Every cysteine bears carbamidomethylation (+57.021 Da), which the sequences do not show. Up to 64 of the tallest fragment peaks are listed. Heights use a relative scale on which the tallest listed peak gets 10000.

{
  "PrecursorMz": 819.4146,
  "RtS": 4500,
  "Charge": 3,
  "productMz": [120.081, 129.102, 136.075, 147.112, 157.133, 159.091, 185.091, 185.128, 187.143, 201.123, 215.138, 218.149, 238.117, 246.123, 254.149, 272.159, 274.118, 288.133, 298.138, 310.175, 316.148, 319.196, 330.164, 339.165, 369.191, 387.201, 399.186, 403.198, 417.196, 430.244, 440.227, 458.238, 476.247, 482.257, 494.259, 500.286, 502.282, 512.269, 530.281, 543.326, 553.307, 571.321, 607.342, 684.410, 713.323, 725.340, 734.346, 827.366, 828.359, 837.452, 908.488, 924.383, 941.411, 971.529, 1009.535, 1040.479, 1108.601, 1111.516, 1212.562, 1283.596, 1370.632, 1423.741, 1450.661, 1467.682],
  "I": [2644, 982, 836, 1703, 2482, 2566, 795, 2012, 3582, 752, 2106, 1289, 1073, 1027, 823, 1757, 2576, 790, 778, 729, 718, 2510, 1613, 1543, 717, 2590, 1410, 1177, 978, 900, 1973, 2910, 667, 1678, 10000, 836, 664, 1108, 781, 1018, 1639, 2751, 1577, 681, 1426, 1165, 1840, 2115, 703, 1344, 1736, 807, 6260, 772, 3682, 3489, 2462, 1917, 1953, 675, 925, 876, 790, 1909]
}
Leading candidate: AISWLIGTFPSATAVNNCAYTAK
Probability: 0.99
Next best: n/a
Molecular formula: C111H170N28O33S; Precursor mass error: +0.6 ppm; Share of listed intensity explained: 62%; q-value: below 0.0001; Neutral mass: 2455.222 Da; Order not fixed by the main ion series: A1-I2, G7-F9, C18-A19
Peak identities:
941.411  y8
1040.479  y9
458.238  b4
571.321  b5
120.081  immonium F
387.201  int ISW
274.118  int SW
159.091  immonium W
319.196  y3
157.133  a2
827.366  y7
185.128  b2
440.227  b4-H2O
1212.562  y11
1111.516  y10
1467.682  y14
734.346  y14²⁺
272.159  b3
147.112  y1
482.257  y4
713.323  y6
218.149  y2
403.198  int GTFP
725.340  y14-H2O²⁺
246.123  int SW-CO
543.326  a5
129.102  y1-H2O
1370.632  y13
430.244  a4
500.286  int ISWL
136.075  immonium Y
254.149  b3-H2O
924.383  y8-NH3
185.091  int PS
1450.661  y14-NH3
971.529  b9-H2O
201.123  y2-NH3
369.191  int ISW-H2O
684.410  b6
1283.596  y12

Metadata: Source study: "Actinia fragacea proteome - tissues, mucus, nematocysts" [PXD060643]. Sampled organism(s): Actinia fragacea. The sample: material: nematocysts; extract: SDT buffer protein extract, trypsin digest. Proteolytic enzyme: trypsin. Mass spectrometer used: Q Exactive HF.